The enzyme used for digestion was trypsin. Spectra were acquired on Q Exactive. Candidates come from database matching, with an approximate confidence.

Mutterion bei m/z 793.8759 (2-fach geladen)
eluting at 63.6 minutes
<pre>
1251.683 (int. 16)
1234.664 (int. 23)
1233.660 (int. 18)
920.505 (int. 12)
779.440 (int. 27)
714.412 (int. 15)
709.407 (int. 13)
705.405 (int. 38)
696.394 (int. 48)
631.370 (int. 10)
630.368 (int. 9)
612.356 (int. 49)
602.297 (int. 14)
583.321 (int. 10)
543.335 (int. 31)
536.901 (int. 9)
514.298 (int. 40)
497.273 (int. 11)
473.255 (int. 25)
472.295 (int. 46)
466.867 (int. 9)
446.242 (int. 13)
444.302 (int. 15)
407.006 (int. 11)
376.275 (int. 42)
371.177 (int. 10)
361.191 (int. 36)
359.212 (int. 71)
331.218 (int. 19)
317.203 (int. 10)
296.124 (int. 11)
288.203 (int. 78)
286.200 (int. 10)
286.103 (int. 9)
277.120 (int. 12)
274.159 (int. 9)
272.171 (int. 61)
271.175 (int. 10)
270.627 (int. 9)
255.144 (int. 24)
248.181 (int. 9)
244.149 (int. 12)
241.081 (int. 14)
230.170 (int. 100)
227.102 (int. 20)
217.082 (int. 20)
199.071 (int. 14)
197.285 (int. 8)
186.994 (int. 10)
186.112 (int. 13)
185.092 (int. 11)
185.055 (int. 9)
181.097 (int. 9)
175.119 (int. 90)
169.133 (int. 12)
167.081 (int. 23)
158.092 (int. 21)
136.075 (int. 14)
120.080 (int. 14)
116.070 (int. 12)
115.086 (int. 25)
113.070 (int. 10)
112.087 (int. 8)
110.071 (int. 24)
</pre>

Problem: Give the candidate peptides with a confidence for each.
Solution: [TMT6plex]-ELAS[Phospho]PVS[Phospho]PELR
Confidence: 0.99

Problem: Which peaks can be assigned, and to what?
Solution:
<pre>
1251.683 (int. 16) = unassigned
1234.664 (int. 23) = unassigned
1233.660 (int. 18) = unassigned
920.505 (int. 12) = unassigned
779.440 (int. 27) = y7-98
714.412 (int. 15) = unassigned
709.407 (int. 13) = b5-98
705.405 (int. 38) = unassigned
696.394 (int. 48) = unassigned
631.370 (int. 10) = unassigned
630.368 (int. 9) = unassigned
612.356 (int. 49) = b4-98
602.297 (int. 14) = unassigned
583.321 (int. 10) = y5-98
543.335 (int. 31) = b3
536.901 (int. 9) = unassigned
514.298 (int. 40) = y4
497.273 (int. 11) = y4-17
473.255 (int. 25) = unassigned
472.295 (int. 46) = b2
466.867 (int. 9) = unassigned
446.242 (int. 13) = unassigned
444.302 (int. 15) = a2
407.006 (int. 11) = unassigned
376.275 (int. 42) = unassigned
371.177 (int. 10) = unassigned
361.191 (int. 36) = unassigned
359.212 (int. 71) = b1
331.218 (int. 19) = a1
317.203 (int. 10) = unassigned
296.124 (int. 11) = unassigned
288.203 (int. 78) = y2
286.200 (int. 10) = unassigned
286.103 (int. 9) = unassigned
277.120 (int. 12) = unassigned
274.159 (int. 9) = unassigned
272.171 (int. 61) = unassigned
271.175 (int. 10) = y2-17
270.627 (int. 9) = unassigned
255.144 (int. 24) = unassigned
248.181 (int. 9) = unassigned
244.149 (int. 12) = unassigned
241.081 (int. 14) = unassigned
230.170 (int. 100) = whole tag
227.102 (int. 20) = unassigned
217.082 (int. 20) = unassigned
199.071 (int. 14) = unassigned
197.285 (int. 8) = unassigned
186.994 (int. 10) = unassigned
186.112 (int. 13) = unassigned
185.092 (int. 11) = unassigned
185.055 (int. 9) = unassigned
181.097 (int. 9) = unassigned
175.119 (int. 90) = y1
169.133 (int. 12) = unassigned
167.081 (int. 23) = unassigned
158.092 (int. 21) = y1-17
136.075 (int. 14) = unassigned
120.080 (int. 14) = unassigned
116.070 (int. 12) = unassigned
115.086 (int. 25) = unassigned
113.070 (int. 10) = unassigned
112.087 (int. 8) = imm. R-17
110.071 (int. 24) = unassigned
</pre>

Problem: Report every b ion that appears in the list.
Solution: b1, b2 and b3.